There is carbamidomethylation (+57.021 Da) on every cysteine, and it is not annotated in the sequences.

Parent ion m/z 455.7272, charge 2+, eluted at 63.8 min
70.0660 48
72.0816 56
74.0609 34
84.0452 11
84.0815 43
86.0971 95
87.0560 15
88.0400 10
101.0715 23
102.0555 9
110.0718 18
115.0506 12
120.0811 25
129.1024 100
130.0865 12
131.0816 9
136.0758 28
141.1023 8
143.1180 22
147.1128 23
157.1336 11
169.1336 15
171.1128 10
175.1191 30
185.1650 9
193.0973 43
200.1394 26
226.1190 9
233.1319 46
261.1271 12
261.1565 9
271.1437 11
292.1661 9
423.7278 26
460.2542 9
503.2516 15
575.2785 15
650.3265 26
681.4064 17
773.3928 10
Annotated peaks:
y1+ +K 147.11
y2+ +N 261.16
y5+ +FNQ 650.33
b2+ +M(ox)L 261.13
y1-H2O+ 129.10
y1-NH3+ 130.09
a2+ 233.13
prec-CH4SO++ 423.73
immonium Q-NH3 84.05
immonium K-NH3 84.08
immonium L/I 86.10
immonium N 87.06
immonium Q 101.07
immonium F 120.08
Candidate peptides:
* M(ox)LFNQNK (confidence 0.99)
Monoisotopic mass: 909.4378 Da
Backbone bonds with an ion: 3 of 6
Precursor neutral mass: 909.440 Da
Residues whose order the peaks leave open: M1-L2, F3-Q5

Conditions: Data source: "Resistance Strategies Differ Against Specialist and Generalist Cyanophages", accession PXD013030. The sample was digested using trypsin. Fragmentation was carried out by HCD, with Q Exactive as the instrument.